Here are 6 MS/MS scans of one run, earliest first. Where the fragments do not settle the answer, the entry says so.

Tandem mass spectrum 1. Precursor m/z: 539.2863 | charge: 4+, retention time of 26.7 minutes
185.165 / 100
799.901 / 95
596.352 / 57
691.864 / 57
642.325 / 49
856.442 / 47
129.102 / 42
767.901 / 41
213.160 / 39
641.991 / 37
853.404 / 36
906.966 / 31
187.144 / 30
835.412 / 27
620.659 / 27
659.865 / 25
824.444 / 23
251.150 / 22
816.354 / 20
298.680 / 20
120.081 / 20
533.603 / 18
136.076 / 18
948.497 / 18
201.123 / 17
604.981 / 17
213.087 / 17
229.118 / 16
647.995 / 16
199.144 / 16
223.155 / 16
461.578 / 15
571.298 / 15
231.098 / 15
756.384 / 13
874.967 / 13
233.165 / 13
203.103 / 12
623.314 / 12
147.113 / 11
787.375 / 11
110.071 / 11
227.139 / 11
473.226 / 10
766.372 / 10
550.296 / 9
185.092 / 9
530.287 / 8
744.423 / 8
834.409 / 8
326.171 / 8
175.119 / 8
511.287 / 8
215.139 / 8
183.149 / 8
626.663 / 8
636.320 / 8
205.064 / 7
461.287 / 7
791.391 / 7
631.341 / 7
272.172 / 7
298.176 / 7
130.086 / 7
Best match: IVETISEPREEM[+15.9949]KPQVPR, 99%
Elemental formula: C92H156N26O31S | Calculated mass: 2153.1151 Da | Error: +0.5 ppm | Source protein: Polyribonucleotide nucleotidyltransferase (pnp, A0A2G9IGZ6) | Observed mass: 2153.116 Da
Peak identities:
185.165 / 100 [a2]
799.901 / 95 [y13++]
596.352 / 57 [y5]
691.864 / 57 [y11++]
642.325 / 49 [b11++]
856.442 / 47 [y14++]
129.102 / 42 [unassigned]
767.901 / 41 [y13-CH4SO++]
213.160 / 39 [b2]
641.991 / 37 [unassigned]
853.404 / 36 [unassigned]
906.966 / 31 [y15++]
187.144 / 30 [internal TI-CO]
835.412 / 27 [unassigned]
620.659 / 27 [unassigned]
659.865 / 25 [y11-CH4SO++]
824.444 / 23 [y14-CH4SO++]
251.150 / 22 [unassigned]
816.354 / 20 [unassigned]
298.680 / 20 [y5++]
120.081 / 20 [unassigned]
533.603 / 18 [y13+++]
136.076 / 18 [unassigned]
948.497 / 18 [unassigned]
201.123 / 17 [internal IS]
604.981 / 17 [y15+++]
213.087 / 17 [internal ET-H2O]
229.118 / 16 [internal VE]
647.995 / 16 [y16+++]
199.144 / 16 [unassigned]
223.155 / 16 [unassigned]
461.578 / 15 [y11+++]
571.298 / 15 [y14+++]
231.098 / 15 [internal ET]
756.384 / 13 [y12++]
874.967 / 13 [y15-CH4SO++]
233.165 / 13 [unassigned]
203.103 / 12 [internal ET-CO]
623.314 / 12 [unassigned]
147.113 / 11 [unassigned]
787.375 / 11 [internal PREEM[+15.9949]K]
110.071 / 11 [unassigned]
227.139 / 11 [unassigned]
473.226 / 10 [unassigned]
766.372 / 10 [unassigned]
550.296 / 9 [unassigned]
185.092 / 9 [unassigned]
530.287 / 8 [unassigned]
744.423 / 8 [unassigned]
834.409 / 8 [unassigned]
326.171 / 8 [unassigned]
175.119 / 8 [y1]
511.287 / 8 [unassigned]
215.139 / 8 [internal TI]
183.149 / 8 [unassigned]
626.663 / 8 [unassigned]
636.320 / 8 [unassigned]
205.064 / 7 [unassigned]
461.287 / 7 [unassigned]
791.391 / 7 [y13-NH3++]
631.341 / 7 [unassigned]
272.172 / 7 [y2]
298.176 / 7 [unassigned]
130.086 / 7 [unassigned]

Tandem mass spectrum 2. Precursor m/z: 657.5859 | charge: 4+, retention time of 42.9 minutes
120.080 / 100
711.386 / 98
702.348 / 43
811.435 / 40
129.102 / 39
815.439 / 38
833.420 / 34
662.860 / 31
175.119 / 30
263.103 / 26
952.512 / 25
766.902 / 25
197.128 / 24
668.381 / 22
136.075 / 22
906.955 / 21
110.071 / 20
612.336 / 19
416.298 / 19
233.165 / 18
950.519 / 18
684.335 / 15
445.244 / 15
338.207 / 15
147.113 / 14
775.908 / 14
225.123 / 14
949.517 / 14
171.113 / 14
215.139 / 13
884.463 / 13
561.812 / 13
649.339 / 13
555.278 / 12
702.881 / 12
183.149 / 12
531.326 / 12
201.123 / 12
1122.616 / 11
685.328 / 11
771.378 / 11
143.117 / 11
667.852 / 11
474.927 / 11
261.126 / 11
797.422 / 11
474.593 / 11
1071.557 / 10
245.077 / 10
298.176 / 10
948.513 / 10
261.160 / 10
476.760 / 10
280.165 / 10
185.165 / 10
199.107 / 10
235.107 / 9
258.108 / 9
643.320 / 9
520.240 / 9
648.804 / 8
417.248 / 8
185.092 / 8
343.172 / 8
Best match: QEPSLFIFDEPTTGLHFHDIKR, 99%
Elemental formula: C121H179N31O35 | Calculated mass: 2626.3180 Da | Error: -1.3 ppm | Observed mass: 2626.314 Da
Peak identities:
120.080 / 100 [Imm-F]
711.386 / 98 [y12++]
702.348 / 43 [b6]
811.435 / 40 [unassigned]
129.102 / 39 [unassigned]
815.439 / 38 [unassigned]
833.420 / 34 [y14++]
662.860 / 31 [y11++]
175.119 / 30 [y1]
263.103 / 26 [internal FD]
952.512 / 25 [y7]
766.902 / 25 [y13-H2O++]
197.128 / 24 [unassigned]
668.381 / 22 [y5]
136.075 / 22 [unassigned]
906.955 / 21 [unassigned]
110.071 / 20 [Imm-H]
612.336 / 19 [y10++]
416.298 / 19 [y3]
233.165 / 18 [internal LF-CO]
950.519 / 18 [unassigned]
684.335 / 15 [b6-H2O]
445.244 / 15 [internal PSLF]
338.207 / 15 [unassigned]
147.113 / 14 [unassigned]
775.908 / 14 [y13++]
225.123 / 14 [unassigned]
949.517 / 14 [unassigned]
171.113 / 14 [internal GL]
215.139 / 13 [unassigned]
884.463 / 13 [unassigned]
561.812 / 13 [y9++]
649.339 / 13 [unassigned]
555.278 / 12 [b5]
702.881 / 12 [unassigned]
183.149 / 12 [unassigned]
531.326 / 12 [y4]
201.123 / 12 [internal SL]
1122.616 / 11 [y9]
685.328 / 11 [unassigned]
771.378 / 11 [unassigned]
143.117 / 11 [internal GL-CO]
667.852 / 11 [unassigned]
474.927 / 11 [y12+++ 13C]
261.126 / 11 [unassigned]
797.422 / 11 [b7-H2O]
474.593 / 11 [y12+++]
1071.557 / 10 [unassigned]
245.077 / 10 [internal DE]
298.176 / 10 [internal PSL]
948.513 / 10 [unassigned]
261.160 / 10 [internal LF]
476.760 / 10 [y7++]
280.165 / 10 [internal PSL-H2O]
185.165 / 10 [unassigned]
199.107 / 10 [internal PT]
235.107 / 9 [internal FD-CO]
258.108 / 9 [b2]
643.320 / 9 [unassigned]
520.240 / 9 [unassigned]
648.804 / 8 [unassigned]
417.248 / 8 [unassigned]
185.092 / 8 [internal PS]
343.172 / 8 [unassigned]

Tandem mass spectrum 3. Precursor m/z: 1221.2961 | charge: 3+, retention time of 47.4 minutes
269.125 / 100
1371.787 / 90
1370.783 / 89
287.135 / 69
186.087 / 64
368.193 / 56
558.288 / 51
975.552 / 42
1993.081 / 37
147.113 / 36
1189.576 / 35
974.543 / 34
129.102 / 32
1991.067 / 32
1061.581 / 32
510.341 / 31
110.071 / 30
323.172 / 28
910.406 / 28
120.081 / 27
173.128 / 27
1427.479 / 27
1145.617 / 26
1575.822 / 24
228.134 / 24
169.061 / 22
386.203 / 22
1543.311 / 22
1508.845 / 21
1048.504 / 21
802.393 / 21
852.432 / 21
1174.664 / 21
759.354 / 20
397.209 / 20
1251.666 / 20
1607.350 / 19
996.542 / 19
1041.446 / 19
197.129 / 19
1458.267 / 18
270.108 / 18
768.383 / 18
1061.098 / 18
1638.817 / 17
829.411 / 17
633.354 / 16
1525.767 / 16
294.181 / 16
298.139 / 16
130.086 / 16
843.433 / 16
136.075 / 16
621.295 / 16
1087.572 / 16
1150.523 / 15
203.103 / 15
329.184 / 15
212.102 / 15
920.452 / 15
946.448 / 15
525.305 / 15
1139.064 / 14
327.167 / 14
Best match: GQTVQSFETALFSM[+15.9949]KPGEISHPVLSPFGYHIIK, 90%
Elemental formula: C169H257N41O48S | Calculated mass: 3660.8650 Da | Error: +0.4 ppm | Observed mass: 3660.866 Da
Peak identities:
269.125 / 100 [b3-H2O]
1371.787 / 90 [y12 13C]
1370.783 / 89 [y12]
287.135 / 69 [b3]
186.087 / 64 [b2]
368.193 / 56 [b4-H2O]
558.288 / 51 [unassigned]
975.552 / 42 [y8 13C]
1993.081 / 37 [unassigned]
147.113 / 36 [y1]
1189.576 / 35 [unassigned]
974.543 / 34 [y8]
129.102 / 32 [y1-H2O]
1991.067 / 32 [y18]
1061.581 / 32 [y9]
510.341 / 31 [y4]
110.071 / 30 [Imm-H]
323.172 / 28 [unassigned]
910.406 / 28 [unassigned]
120.081 / 27 [Imm-F]
173.128 / 27 [unassigned]
1427.479 / 27 [unassigned]
1145.617 / 26 [unassigned]
1575.822 / 24 [unassigned]
228.134 / 24 [internal VQ]
169.061 / 22 [b2-NH3]
386.203 / 22 [b4]
1543.311 / 22 [unassigned]
1508.845 / 21 [unassigned]
1048.504 / 21 [unassigned]
802.393 / 21 [unassigned]
852.432 / 21 [unassigned]
1174.664 / 21 [y10]
759.354 / 20 [unassigned]
397.209 / 20 [internal PGEI]
1251.666 / 20 [unassigned]
1607.350 / 19 [unassigned]
996.542 / 19 [unassigned]
1041.446 / 19 [unassigned]
197.129 / 19 [internal PV]
1458.267 / 18 [unassigned]
270.108 / 18 [b3-NH3]
768.383 / 18 [unassigned]
1061.098 / 18 [unassigned]
1638.817 / 17 [y29++]
829.411 / 17 [unassigned]
633.354 / 16 [unassigned]
1525.767 / 16 [unassigned]
294.181 / 16 [unassigned]
298.139 / 16 [unassigned]
130.086 / 16 [y1-NH3]
843.433 / 16 [unassigned]
136.075 / 16 [Imm-Y]
621.295 / 16 [internal PGEISH]
1087.572 / 16 [unassigned]
1150.523 / 15 [unassigned]
203.103 / 15 [unassigned]
329.184 / 15 [internal QTV]
212.102 / 15 [unassigned]
920.452 / 15 [unassigned]
946.448 / 15 [unassigned]
525.305 / 15 [unassigned]
1139.064 / 14 [unassigned]
327.167 / 14 [unassigned]

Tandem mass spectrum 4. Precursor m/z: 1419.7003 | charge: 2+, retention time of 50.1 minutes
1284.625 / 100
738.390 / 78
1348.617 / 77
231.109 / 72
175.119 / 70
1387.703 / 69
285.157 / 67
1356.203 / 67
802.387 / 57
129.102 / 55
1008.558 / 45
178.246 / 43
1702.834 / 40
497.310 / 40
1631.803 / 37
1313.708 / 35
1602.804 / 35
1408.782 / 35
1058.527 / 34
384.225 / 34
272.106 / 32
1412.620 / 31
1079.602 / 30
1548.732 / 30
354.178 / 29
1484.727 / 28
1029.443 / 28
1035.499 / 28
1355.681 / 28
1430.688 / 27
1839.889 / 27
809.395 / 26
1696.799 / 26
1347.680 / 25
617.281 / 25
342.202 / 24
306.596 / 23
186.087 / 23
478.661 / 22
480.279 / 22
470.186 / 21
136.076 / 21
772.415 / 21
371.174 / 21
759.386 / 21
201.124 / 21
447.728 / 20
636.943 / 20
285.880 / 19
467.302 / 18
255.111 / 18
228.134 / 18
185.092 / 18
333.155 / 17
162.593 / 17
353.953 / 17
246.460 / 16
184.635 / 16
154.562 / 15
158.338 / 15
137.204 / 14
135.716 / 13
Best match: GQVVLLNFHAFSLPESPEYIM[+15.9949]QM[+15.9949]R, 90%
Elemental formula: C128H196N32O37S2 | Calculated mass: 2837.3881 Da | Error: -0.7 ppm | Observed mass: 2837.386 Da
Peak identities:
1284.625 / 100 [unassigned]
738.390 / 78 [unassigned]
1348.617 / 77 [y11-CH4SO]
231.109 / 72 [unassigned]
175.119 / 70 [y1]
1387.703 / 69 [precursor-CH4SO++]
285.157 / 67 [b3]
1356.203 / 67 [unassigned]
802.387 / 57 [unassigned]
129.102 / 55 [unassigned]
1008.558 / 45 [b9]
178.246 / 43 [unassigned]
1702.834 / 40 [unassigned]
497.310 / 40 [b5]
1631.803 / 37 [unassigned]
1313.708 / 35 [b12]
1602.804 / 35 [unassigned]
1408.782 / 35 [b13-H2O]
1058.527 / 34 [unassigned]
384.225 / 34 [b4]
272.106 / 32 [unassigned]
1412.620 / 31 [y11]
1079.602 / 30 [b10]
1548.732 / 30 [y13-CH4SO]
354.178 / 29 [unassigned]
1484.727 / 28 [unassigned]
1029.443 / 28 [unassigned]
1035.499 / 28 [y8-CH4SO]
1355.681 / 28 [unassigned]
1430.688 / 27 [unassigned]
1839.889 / 27 [unassigned]
809.395 / 26 [y6-CH4SO]
1696.799 / 26 [unassigned]
1347.680 / 25 [unassigned]
617.281 / 25 [unassigned]
342.202 / 24 [unassigned]
306.596 / 23 [unassigned]
186.087 / 23 [b2]
478.661 / 22 [unassigned]
480.279 / 22 [b5-NH3]
470.186 / 21 [unassigned]
136.076 / 21 [Imm-Y]
772.415 / 21 [unassigned]
371.174 / 21 [unassigned]
759.386 / 21 [unassigned]
201.124 / 21 [unassigned]
447.728 / 20 [unassigned]
636.943 / 20 [unassigned]
285.880 / 19 [unassigned]
467.302 / 18 [unassigned]
255.111 / 18 [unassigned]
228.134 / 18 [unassigned]
185.092 / 18 [unassigned]
333.155 / 17 [unassigned]
162.593 / 17 [unassigned]
353.953 / 17 [unassigned]
246.460 / 16 [unassigned]
184.635 / 16 [unassigned]
154.562 / 15 [unassigned]
158.338 / 15 [unassigned]
137.204 / 14 [unassigned]
135.716 / 13 [unassigned]

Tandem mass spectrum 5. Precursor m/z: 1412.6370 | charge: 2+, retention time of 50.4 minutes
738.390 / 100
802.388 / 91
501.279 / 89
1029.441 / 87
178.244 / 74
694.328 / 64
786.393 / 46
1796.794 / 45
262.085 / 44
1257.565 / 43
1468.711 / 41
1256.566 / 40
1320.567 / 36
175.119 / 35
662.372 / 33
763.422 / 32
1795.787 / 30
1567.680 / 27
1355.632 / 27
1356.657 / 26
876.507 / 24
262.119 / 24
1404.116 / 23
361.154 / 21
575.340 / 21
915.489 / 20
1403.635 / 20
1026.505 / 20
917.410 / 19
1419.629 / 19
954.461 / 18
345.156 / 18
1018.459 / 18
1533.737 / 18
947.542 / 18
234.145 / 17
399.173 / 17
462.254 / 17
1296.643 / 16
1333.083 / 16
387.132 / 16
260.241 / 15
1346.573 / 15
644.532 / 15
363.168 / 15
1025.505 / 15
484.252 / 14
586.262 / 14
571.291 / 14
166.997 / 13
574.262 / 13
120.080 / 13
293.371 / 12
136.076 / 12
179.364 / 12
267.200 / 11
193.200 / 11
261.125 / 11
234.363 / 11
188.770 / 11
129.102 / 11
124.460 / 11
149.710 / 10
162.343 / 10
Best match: FNTANVTNMNGM[+15.9949]FASC[+57.0215]TALTSLDLSK, 50%; FNTANVTNM[+15.9949]NGMFASC[+57.0215]TALTSLDLSK, 40%
These differ only in where the modification sits.
Observed mass: 2823.259 Da
Peak identities, assuming the first:
738.390 / 100 [unassigned]
802.388 / 91 [unassigned]
501.279 / 89 [unassigned]
1029.441 / 87 [unassigned]
178.244 / 74 [unassigned]
694.328 / 64 [unassigned]
786.393 / 46 [unassigned]
1796.794 / 45 [unassigned]
262.085 / 44 [unassigned]
1257.565 / 43 [unassigned]
1468.711 / 41 [unassigned]
1256.566 / 40 [unassigned]
1320.567 / 36 [unassigned]
175.119 / 35 [unassigned]
662.372 / 33 [y6]
763.422 / 32 [y7]
1795.787 / 30 [unassigned]
1567.680 / 27 [unassigned]
1355.632 / 27 [unassigned]
1356.657 / 26 [unassigned]
876.507 / 24 [y8]
262.119 / 24 [b2]
1404.116 / 23 [unassigned]
361.154 / 21 [unassigned]
575.340 / 21 [y5]
915.489 / 20 [unassigned]
1403.635 / 20 [precursor-H2O++]
1026.505 / 20 [unassigned]
917.410 / 19 [unassigned]
1419.629 / 19 [unassigned]
954.461 / 18 [unassigned]
345.156 / 18 [b3-H2O]
1018.459 / 18 [unassigned]
1533.737 / 18 [unassigned]
947.542 / 18 [y9]
234.145 / 17 [y2]
399.173 / 17 [unassigned]
462.254 / 17 [y4]
1296.643 / 16 [unassigned]
1333.083 / 16 [unassigned]
387.132 / 16 [unassigned]
260.241 / 15 [unassigned]
1346.573 / 15 [unassigned]
644.532 / 15 [unassigned]
363.168 / 15 [b3]
1025.505 / 15 [unassigned]
484.252 / 14 [unassigned]
586.262 / 14 [unassigned]
571.291 / 14 [unassigned]
166.997 / 13 [unassigned]
574.262 / 13 [unassigned]
120.080 / 13 [Imm-F]
293.371 / 12 [unassigned]
136.076 / 12 [unassigned]
179.364 / 12 [unassigned]
267.200 / 11 [unassigned]
193.200 / 11 [unassigned]
261.125 / 11 [unassigned]
234.363 / 11 [unassigned]
188.770 / 11 [unassigned]
129.102 / 11 [y1-H2O]
124.460 / 11 [unassigned]
149.710 / 10 [unassigned]
162.343 / 10 [unassigned]

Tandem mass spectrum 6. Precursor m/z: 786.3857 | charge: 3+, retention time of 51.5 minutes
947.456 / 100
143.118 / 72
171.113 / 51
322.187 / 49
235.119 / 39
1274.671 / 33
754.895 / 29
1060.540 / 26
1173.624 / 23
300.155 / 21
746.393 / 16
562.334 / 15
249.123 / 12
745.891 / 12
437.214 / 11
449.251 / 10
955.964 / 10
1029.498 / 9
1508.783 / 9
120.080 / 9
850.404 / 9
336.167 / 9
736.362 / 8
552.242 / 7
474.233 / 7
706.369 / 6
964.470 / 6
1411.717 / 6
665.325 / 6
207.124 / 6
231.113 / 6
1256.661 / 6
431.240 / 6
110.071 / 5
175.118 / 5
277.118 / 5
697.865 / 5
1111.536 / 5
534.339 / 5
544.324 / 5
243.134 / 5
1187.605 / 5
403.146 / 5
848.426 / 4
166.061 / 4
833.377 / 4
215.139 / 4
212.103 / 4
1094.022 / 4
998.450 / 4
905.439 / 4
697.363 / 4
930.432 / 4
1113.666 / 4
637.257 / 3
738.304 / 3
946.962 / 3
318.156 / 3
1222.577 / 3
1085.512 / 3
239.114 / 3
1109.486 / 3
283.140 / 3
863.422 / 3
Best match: GLEFTDADPHTLLPNALDDFR, 99%
Elemental formula: C105H157N27O35 | Calculated mass: 2356.1335 Da | Error: +0.7 ppm | Observed mass: 2356.135 Da
Peak identities:
947.456 / 100 [y8]
143.118 / 72 [a2]
171.113 / 51 [b2]
322.187 / 49 [y2]
235.119 / 39 [internal PH]
1274.671 / 33 [y11]
754.895 / 29 [y13++]
1060.540 / 26 [y9]
1173.624 / 23 [y10]
300.155 / 21 [b3]
746.393 / 16 [y13-H2O++ 13C]
562.334 / 15 [internal PHTLL]
249.123 / 12 [internal FT]
745.891 / 12 [y13-H2O++]
437.214 / 11 [y3]
449.251 / 10 [internal PHTL]
955.964 / 10 [y17++]
1029.498 / 9 [y18++]
1508.783 / 9 [y13]
120.080 / 9 [Imm-F]
850.404 / 9 [y7]
336.167 / 9 [internal PHT]
736.362 / 8 [y6]
552.242 / 7 [y4]
474.233 / 7 [y8++]
706.369 / 6 [y12++]
964.470 / 6 [unassigned]
1411.717 / 6 [unassigned]
665.325 / 6 [y5]
207.124 / 6 [internal PH-CO]
231.113 / 6 [internal FT-H2O]
1256.661 / 6 [y11-H2O]
431.240 / 6 [unassigned]
110.071 / 5 [Imm-H]
175.118 / 5 [y1]
277.118 / 5 [internal EF]
697.865 / 5 [y12-H2O++ 13C]
1111.536 / 5 [unassigned]
534.339 / 5 [unassigned]
544.324 / 5 [unassigned]
243.134 / 5 [internal LE]
1187.605 / 5 [unassigned]
403.146 / 5 [internal TDAD]
848.426 / 4 [unassigned]
166.061 / 4 [unassigned]
833.377 / 4 [y7-NH3]
215.139 / 4 [internal TL]
212.103 / 4 [internal PN]
1094.022 / 4 [y19++]
998.450 / 4 [unassigned]
905.439 / 4 [y16++]
697.363 / 4 [y12-H2O++]
930.432 / 4 [y8-NH3]
1113.666 / 4 [unassigned]
637.257 / 3 [unassigned]
738.304 / 3 [unassigned]
946.962 / 3 [y17-H2O++]
318.156 / 3 [internal PHT-H2O]
1222.577 / 3 [unassigned]
1085.512 / 3 [y19-NH3++]
239.114 / 3 [internal HT]
1109.486 / 3 [unassigned]
283.140 / 3 [internal PNA]
863.422 / 3 [unassigned]

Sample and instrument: Origin (species): Prevotella intermedia ATCC 25611 = DSM 20706. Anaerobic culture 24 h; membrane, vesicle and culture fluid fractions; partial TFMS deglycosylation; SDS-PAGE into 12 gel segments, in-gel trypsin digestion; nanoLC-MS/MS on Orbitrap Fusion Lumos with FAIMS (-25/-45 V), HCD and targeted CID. Recorded for this sample: strain: ATCC 25611; medium: brain-heart infusion and tryptic soy broth with hemin, vitamin K and cysteine; time: 24 h growth. Protease used: trypsin. MS used: Orbitrap Fusion Lumos.